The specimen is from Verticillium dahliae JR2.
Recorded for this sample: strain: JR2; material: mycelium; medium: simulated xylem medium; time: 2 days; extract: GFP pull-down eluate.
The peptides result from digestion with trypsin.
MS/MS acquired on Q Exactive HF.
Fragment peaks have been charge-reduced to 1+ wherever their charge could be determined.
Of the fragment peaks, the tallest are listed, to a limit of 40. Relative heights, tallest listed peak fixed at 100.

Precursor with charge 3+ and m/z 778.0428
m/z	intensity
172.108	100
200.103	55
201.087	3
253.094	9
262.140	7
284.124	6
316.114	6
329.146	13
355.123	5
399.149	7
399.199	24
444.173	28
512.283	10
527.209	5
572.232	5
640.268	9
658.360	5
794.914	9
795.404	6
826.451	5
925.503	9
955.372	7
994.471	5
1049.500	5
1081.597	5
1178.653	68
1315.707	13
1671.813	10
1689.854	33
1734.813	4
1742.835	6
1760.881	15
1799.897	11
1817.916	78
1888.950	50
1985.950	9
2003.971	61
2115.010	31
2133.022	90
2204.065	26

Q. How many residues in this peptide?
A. Peptide length = 23 residues.

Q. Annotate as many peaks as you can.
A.
172.108	a_2
200.103	b_2
201.087	internal AE
253.094	internal DH
262.140	y_2
316.114	internal AED
329.146	b_3
399.199	y_3
444.173	b_4
512.283	y_4
572.232	b_6
658.360	y_12 2+
794.914	y_15 2+
925.503	y_8
1081.597	y_10
1178.653	y_11
1315.707	y_12
1689.854	y_16
1760.881	y_17
1799.897	y_18-H2O
1817.916	y_18
1888.950	y_19
2003.971	y_20
2115.010	y_21-H2O
2133.022	y_21
2204.065	y_22

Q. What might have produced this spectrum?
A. [+57.0215]-AAEDAGATSADHPGVVSNILHDK (85%)

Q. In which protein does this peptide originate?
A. nitric oxide dioxygenase (BJF96_g9975, A0A2J8EPV9), residues 263 to 285.

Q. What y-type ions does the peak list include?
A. y2, y3, y4, y8, y10, y11, y12, y15, y16, y17, y18, y19, y20, y21 and y22.